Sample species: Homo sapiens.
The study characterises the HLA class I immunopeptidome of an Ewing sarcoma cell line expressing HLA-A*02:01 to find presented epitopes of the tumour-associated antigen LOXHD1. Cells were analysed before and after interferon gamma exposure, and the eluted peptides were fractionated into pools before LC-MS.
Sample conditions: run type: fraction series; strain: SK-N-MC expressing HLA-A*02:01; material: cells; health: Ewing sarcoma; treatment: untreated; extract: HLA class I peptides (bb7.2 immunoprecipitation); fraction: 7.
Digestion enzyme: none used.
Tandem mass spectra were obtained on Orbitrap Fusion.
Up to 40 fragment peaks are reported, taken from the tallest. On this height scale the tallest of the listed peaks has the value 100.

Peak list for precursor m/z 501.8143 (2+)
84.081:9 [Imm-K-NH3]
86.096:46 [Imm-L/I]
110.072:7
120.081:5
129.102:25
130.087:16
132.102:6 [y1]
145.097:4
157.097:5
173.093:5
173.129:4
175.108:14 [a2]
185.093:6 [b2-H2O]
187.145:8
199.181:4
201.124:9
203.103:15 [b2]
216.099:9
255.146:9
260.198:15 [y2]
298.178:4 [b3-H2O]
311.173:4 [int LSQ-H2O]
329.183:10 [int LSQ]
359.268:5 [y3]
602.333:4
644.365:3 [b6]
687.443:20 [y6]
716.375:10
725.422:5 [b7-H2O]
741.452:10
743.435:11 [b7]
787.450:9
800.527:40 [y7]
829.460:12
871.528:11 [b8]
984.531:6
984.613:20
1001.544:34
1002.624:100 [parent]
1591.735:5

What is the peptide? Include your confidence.
TTLSQIVKL
Probability: 99%

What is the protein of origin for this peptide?
Copper-transporting ATPase 1 (ATP7A, Q04656), residues 911 to 919.

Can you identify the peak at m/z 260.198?
Identity of m/z 260.198: y2 - the last 2 residues (KL), charge 1+.

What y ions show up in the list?
y1, y2, y3, y6 and y7.